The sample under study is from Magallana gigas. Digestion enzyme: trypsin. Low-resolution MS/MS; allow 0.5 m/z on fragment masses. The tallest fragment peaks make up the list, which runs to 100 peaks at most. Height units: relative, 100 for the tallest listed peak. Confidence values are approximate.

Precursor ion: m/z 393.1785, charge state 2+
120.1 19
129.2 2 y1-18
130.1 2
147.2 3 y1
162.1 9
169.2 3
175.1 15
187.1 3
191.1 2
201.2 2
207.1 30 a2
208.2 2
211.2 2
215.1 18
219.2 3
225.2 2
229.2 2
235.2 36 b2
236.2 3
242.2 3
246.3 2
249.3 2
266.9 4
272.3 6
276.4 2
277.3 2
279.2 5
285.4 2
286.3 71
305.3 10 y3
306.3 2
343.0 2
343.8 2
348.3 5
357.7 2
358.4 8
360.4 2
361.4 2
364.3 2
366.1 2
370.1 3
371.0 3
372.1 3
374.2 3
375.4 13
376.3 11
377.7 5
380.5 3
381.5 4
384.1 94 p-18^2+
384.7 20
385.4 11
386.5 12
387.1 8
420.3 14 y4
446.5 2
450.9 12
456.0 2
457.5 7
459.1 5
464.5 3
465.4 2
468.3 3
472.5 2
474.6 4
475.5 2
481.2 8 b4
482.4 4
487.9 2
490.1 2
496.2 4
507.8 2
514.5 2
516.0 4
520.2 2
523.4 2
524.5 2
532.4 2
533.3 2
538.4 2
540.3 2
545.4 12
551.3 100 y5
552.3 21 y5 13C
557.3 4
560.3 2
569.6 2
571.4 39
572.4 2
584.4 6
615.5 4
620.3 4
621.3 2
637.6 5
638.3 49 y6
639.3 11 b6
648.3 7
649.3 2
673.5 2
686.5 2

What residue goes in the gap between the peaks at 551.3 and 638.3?
Gap: 87.0 | Match: serine (S) | Residue mass: 87.0

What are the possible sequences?
FSMDGTK - confident, 98%

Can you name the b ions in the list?
b2, b4 and b6.

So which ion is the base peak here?
Peak at m/z 551.3, assigned y5: the last 5 residues (MDGTK), charge 1+.